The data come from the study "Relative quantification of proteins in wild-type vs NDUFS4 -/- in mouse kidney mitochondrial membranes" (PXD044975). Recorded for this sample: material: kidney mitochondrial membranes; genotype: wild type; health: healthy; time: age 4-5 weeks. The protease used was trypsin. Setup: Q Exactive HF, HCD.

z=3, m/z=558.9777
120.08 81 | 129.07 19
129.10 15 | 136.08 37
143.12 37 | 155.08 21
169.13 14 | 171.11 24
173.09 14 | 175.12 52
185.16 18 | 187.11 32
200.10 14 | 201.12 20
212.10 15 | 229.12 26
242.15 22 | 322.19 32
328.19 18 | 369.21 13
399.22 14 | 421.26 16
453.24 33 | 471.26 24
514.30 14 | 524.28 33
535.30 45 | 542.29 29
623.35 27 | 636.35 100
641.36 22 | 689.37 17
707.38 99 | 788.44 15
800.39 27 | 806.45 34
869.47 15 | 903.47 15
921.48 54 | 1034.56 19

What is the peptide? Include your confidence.
AGATGLAVIDVATNVFR, probability 0.99

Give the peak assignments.
120.08 -> imm F | 129.07 -> b2 | 143.12 -> int(GL-CO) | 155.08 -> int(AT-H2O) | 171.11 -> int(GL) | 173.09 -> int(AT) | 175.12 -> y1 | 200.10 -> b3 | 201.12 -> int(ID-CO) | 229.12 -> int(ID) | 242.15 -> int(GLA) | 322.19 -> y2 | 328.19 -> int(VID) | 399.22 -> int(AVID) | 421.26 -> y3 | 453.24 -> b6-H2O | 471.26 -> b6 | 514.30 -> a7 | 524.28 -> b7-H2O | 535.30 -> y4 | 542.29 -> b7 | 623.35 -> b8-H2O | 636.35 -> y5 | 641.36 -> b8 | 689.37 -> y6-H2O | 707.38 -> y6 | 788.44 -> y7-H2O | 806.45 -> y7 | 869.47 -> b10 | 903.47 -> y8-H2O | 921.48 -> y8 | 1034.56 -> y9

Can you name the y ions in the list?
y1, y2, y3, y4, y5, y6, y7, y8 and y9.

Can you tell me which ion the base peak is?
That's y5 at m/z 636.35, in other words the last 5 residues (TNVFR), charge 1+.